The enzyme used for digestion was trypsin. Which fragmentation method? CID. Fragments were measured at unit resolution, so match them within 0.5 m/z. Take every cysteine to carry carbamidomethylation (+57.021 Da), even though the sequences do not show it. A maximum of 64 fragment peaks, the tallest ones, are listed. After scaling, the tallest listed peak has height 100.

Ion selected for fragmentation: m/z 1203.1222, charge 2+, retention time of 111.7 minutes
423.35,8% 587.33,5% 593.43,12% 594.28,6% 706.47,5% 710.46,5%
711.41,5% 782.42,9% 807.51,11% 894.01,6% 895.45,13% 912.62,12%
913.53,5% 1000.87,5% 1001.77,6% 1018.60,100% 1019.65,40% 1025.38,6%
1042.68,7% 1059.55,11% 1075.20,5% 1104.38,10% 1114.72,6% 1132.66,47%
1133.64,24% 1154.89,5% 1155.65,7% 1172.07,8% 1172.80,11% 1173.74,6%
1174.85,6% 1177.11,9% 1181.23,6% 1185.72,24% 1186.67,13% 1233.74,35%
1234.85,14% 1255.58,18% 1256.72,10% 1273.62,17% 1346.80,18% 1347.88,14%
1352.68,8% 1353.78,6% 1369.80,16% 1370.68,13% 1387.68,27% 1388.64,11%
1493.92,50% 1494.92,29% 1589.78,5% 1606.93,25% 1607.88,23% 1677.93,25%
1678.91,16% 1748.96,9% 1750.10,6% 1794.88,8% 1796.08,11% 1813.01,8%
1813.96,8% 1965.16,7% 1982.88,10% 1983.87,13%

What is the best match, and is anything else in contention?
VVNENTAAIM(ox)LTNPNTLGIFEK (firm, 99%)

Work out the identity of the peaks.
{"y3": 423.35, "y5": 593.43, "y5 iso1": 594.28, "y6": 706.47, "b7-H2O": 710.46, "b8-NH3": 782.42, "y7": 807.51, "b9-NH3": 895.45, "b9": 912.62, "b9 iso1": 913.53, "y9": 1018.60, "y9 iso1": 1019.65, "b10-NH3": 1042.68, "b10": 1059.55, "y20^2": 1104.38, "y10-H2O": 1114.72, "y10": 1132.66, "y10 iso1": 1133.64, "b11-NH3": 1155.65, "b11": 1172.80, "b11 iso1": 1173.74, "y11": 1233.74, "y11 iso1": 1234.85, "b12": 1273.62, "y12": 1346.80, "y12 iso1": 1347.88, "b13-H2O": 1369.80, "b13": 1387.68, "b13 iso1": 1388.64, "y13": 1493.92, "y13 iso1": 1494.92, "y14-NH3": 1589.78, "y14": 1606.93, "y14 iso1": 1607.88, "y15": 1677.93, "y15 iso1": 1678.91, "y16": 1748.96, "y16 iso1": 1750.10, "b17-H2O": 1794.88, "b17": 1813.01, "b17 iso1": 1813.96, "b19-H2O": 1965.16}

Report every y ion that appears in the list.
y3, y5, y6, y7, y9, y10, y11, y12, y13, y14, y15, y16 and y20.

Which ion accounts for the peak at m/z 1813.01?
The ion b17 gives the peak at m/z 1813.01; it corresponds to the first 17 residues (VVNENTAAIMLTNPNTL), charge 1+.

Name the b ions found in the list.
b9, b10, b11, b12, b13 and b17.